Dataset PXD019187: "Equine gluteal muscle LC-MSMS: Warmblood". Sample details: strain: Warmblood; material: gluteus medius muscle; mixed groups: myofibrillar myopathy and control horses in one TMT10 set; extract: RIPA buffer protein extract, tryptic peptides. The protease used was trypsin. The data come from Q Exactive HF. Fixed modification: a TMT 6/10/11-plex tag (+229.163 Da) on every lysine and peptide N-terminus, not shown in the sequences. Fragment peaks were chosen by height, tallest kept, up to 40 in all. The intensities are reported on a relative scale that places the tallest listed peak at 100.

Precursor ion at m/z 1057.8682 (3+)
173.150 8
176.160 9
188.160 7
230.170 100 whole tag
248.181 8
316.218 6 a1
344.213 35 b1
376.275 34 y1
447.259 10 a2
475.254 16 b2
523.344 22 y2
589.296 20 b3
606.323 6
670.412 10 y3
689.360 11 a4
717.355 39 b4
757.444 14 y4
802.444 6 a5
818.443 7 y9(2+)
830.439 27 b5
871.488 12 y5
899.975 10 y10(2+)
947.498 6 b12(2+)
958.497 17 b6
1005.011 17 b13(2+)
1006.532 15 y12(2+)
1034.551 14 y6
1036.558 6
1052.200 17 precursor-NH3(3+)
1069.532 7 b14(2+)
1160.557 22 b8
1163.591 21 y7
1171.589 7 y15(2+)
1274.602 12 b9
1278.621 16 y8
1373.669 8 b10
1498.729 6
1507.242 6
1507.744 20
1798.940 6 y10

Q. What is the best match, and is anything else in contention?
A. NMNQIQSDNVYKDEYNSFFK 99%